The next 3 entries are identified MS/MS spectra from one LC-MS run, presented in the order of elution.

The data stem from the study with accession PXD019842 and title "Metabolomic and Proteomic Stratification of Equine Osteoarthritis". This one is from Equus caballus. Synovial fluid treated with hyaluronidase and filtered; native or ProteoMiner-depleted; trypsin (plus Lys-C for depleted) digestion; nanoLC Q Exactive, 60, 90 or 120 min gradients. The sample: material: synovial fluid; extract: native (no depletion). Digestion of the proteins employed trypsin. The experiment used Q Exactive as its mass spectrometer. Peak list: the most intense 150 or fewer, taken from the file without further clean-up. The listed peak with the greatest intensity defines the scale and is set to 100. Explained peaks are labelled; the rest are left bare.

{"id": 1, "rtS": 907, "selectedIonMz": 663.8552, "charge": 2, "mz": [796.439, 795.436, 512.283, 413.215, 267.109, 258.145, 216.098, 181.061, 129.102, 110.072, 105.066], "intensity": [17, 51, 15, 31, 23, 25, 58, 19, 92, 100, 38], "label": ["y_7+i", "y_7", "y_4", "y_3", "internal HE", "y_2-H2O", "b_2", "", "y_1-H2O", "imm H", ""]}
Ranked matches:
1. SQSTKPSVVHEK, 0.90
Error: +1.4 ppm
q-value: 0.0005
Protein match: Calpastatin (CAST, A0A3Q2LD09)

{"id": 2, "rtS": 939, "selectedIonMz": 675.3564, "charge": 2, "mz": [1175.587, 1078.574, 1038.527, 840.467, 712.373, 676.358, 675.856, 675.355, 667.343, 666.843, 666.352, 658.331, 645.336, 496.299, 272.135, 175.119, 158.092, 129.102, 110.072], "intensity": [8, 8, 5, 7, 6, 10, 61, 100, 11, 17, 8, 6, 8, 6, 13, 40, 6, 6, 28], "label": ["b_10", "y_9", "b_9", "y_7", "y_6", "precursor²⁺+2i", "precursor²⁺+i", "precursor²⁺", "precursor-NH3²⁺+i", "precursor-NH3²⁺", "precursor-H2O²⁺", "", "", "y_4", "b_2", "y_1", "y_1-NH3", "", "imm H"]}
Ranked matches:
1. RDTHKSEIAHR, 0.99
Error: +1.7 ppm
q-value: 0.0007

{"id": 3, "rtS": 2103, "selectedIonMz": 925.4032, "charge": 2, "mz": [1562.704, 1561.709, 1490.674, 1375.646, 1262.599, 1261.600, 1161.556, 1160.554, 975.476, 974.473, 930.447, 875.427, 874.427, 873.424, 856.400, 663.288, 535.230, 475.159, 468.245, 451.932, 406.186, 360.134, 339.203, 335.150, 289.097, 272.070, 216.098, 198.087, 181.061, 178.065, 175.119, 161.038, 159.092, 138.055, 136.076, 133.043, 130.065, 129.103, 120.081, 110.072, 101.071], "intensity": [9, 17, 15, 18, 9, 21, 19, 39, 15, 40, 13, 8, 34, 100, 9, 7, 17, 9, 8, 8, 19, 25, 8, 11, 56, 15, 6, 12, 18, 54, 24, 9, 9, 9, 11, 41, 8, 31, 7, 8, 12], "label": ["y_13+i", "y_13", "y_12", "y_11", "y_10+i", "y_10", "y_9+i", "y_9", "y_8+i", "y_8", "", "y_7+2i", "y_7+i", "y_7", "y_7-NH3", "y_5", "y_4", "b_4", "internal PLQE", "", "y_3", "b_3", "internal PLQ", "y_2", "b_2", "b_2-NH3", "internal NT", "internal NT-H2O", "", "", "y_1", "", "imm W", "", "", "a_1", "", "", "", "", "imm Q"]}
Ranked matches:
1. C(cam)QADNTWTPLQEAC(cam)R, 0.99
Error: +1.9 ppm
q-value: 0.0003